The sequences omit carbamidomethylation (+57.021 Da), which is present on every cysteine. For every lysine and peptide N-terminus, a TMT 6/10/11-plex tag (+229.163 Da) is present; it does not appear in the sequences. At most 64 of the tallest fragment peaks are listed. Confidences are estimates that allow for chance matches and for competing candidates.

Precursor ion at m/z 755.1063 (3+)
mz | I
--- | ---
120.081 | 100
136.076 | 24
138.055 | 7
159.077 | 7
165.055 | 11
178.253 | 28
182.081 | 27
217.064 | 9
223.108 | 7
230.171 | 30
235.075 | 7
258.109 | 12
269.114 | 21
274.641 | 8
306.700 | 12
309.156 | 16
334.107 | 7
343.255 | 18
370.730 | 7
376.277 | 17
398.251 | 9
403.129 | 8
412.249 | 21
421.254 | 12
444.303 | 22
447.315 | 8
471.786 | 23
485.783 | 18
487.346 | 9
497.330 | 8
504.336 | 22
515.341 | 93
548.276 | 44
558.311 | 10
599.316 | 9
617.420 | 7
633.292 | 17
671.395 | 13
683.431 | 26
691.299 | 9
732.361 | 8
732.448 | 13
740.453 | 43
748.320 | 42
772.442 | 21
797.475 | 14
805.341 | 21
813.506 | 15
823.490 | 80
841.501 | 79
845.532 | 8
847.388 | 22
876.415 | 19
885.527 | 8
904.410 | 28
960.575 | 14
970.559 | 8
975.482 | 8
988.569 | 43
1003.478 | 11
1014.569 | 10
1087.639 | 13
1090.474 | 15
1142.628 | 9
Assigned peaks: 136.08 = Y immonium; 230.17 = tag ion; 376.28 = y1; 447.32 = y2; 504.34 = y3; 558.31 = b3; 617.42 = y4; 671.40 = b4; 732.45 = y5; 772.44 = b5; 845.53 = y6; 885.53 = b6; 1014.57 = b7; 1142.63 = b8
Best match: EQALTIEQLYIDIGAK
Probability correct: 0.90
PTMs: only the fixed ones; Molecular formula: C97[13C]8H173N21[15N]2O31; Error: +4.1 ppm; Matched intensity: 15%; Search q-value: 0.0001; Protein's organism: Desulfitobacterium hafniense; Neutral mass: 2262.297 Da

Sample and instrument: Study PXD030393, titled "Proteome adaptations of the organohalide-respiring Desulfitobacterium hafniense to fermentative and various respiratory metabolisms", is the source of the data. Taxonomy: Desulfitobacterium hafniense DCB-2. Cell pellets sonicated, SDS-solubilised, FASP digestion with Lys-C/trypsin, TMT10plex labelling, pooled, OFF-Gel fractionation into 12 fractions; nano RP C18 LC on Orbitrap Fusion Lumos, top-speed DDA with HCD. The sample: strain: DCB-2; material: cells; extract: OFF-Gel peptide fraction; fraction: 01. Peptides were produced with trypsin as the protease. The instrument was Orbitrap Fusion Lumos, and the fragmentation method was HCD.